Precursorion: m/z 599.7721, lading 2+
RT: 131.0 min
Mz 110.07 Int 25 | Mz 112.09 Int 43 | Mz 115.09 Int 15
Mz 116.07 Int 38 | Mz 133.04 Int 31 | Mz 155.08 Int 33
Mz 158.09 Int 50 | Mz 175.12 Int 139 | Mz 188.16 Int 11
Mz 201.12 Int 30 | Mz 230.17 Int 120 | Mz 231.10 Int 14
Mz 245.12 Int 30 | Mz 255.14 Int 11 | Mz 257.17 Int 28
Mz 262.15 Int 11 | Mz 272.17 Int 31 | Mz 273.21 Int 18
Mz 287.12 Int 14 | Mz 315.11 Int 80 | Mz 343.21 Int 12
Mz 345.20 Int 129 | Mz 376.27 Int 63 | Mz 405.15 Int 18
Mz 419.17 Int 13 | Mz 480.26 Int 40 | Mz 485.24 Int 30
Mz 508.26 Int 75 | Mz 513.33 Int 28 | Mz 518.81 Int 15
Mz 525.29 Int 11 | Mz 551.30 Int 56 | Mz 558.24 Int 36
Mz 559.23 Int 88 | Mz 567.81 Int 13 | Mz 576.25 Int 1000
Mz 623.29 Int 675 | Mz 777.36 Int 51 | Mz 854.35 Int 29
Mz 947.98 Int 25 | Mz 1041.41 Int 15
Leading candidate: [+229.1629]-DYDPGC[+57.0215]SR
Probability correct: 99%
PTMs: a TMT 6/10/11-plex tag on the N-terminus and carbamidomethylation on C6
Molecular formula: C46[13C]4H76N13[15N]O18S
Calculated mass: 1197.5287 Da
Cleavages seen: 6 of 7
Protein: TRP-like ion channel (CHLRE_10g452950v5, Q0Z852)
Residues: 224-231
Neutral mass: 1197.530 Da
Order not fixed by the main ion series: P4-G5
Annotated peaks: imm. R-NH3 = 112.09 | imm. C(cam) = 133.04 | internal PG = 155.08 | y1-NH3 = 158.09 | y1 = 175.12 | whole tag = 230.17 | y4-H2O++ = 231.10 | y2-NH3 = 245.12 | y2 = 262.15 | internal PGC[+57.0215] = 315.11 | b1 = 345.20 | y3-NH3 = 405.15 | a2 = 480.26 | b2 = 508.26 | y5-H2O = 558.24 | y5-NH3 = 559.23 | y5 = 576.25 | b3 = 623.29 | b5 = 777.36 | y7 = 854.35

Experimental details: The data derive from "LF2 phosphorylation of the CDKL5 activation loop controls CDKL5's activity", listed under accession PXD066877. This sample is of Chlamydomonas reinhardtii origin. Experimental condition: method: TMT 6-plex, Q Exactive Plus. The protease used was trypsin. Fragmentation mode: HCD.